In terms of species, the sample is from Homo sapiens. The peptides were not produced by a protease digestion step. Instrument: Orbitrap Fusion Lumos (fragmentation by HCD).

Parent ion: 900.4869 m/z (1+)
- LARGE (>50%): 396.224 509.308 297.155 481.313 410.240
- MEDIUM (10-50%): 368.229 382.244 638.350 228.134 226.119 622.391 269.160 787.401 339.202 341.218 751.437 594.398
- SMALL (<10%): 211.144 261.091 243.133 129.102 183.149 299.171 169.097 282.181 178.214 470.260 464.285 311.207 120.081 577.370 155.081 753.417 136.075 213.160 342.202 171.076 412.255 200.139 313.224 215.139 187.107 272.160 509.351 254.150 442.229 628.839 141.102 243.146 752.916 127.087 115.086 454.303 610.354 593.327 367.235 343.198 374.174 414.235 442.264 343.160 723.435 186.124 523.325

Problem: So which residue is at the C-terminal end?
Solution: Methionine (M).

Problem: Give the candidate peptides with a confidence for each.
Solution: IPAGAVLEM (confidence 99%)

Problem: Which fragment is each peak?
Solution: 183.149: a2; 211.144: b2; 226.119: PAG internal; 228.134: GAV internal; 261.091: y2-H2O; 282.181: b3; 297.155: PAGA internal; 299.171: AGAV internal; 311.207: a4; 339.202: b4; 341.218: GAVL internal; 342.202: VLE internal; 374.174: y3-H2O; 382.244: a5; 396.224: PAGAV internal; 410.240: b5; 481.313: a6; 509.308: b6; 594.398: a7; 622.391: b7; 723.435: a8; 751.437: b8; 787.401: y8

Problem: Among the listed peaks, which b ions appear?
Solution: b2, b3, b4, b5, b6, b7 and b8.

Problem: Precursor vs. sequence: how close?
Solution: Since the calculated m/z is 900.4859, the error works out to +1.1 ppm.

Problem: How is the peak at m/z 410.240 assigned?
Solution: m/z 410.240: b5, the first 5 residues (IPAGA), charge 1+.